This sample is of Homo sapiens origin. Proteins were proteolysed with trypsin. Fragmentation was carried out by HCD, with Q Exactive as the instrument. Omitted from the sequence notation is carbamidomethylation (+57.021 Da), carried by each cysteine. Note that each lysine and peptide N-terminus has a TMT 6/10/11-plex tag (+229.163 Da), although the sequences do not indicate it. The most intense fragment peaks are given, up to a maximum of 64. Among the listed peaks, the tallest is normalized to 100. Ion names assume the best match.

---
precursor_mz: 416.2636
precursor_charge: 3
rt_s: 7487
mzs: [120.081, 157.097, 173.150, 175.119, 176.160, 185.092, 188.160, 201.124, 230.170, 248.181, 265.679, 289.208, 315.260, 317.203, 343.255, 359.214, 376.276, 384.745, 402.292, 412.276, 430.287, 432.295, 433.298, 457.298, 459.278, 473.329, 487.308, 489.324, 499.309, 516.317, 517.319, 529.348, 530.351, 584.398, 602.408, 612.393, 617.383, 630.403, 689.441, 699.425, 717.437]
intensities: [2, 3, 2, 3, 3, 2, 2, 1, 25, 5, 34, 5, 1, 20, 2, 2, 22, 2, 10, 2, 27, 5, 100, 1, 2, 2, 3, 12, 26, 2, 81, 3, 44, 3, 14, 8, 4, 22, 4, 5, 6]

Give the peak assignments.
internal-SP-CO (157.097), internal-SP (185.092), internal-LS (201.124), tag ion (230.170), y3 2+ (265.679), a1 (289.208), b1 (317.203), y1 (376.276), a2 (402.292), b2-H2O (412.276), b2 (430.287), y2 (433.298), a3 (489.324), b3-H2O (499.309), b3 (517.319), y3 (530.351), a4 (602.408), b4-H2O (612.393), y4 (617.383), b4 (630.403), a5 (689.441), b5-H2O (699.425), b5 (717.437)

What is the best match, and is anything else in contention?
SLSLSPGK - near certain

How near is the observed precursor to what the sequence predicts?
Referenced to the computed m/z of 416.2639, the error is -0.7 ppm.

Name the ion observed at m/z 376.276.
That's y1 at m/z 376.276, in other words the last residue (K), charge 1+.

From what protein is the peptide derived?
Immunoglobulin gamma-1 heavy chain (P0DOX5), residues 442 to 449.

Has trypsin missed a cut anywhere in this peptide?
No site was missed.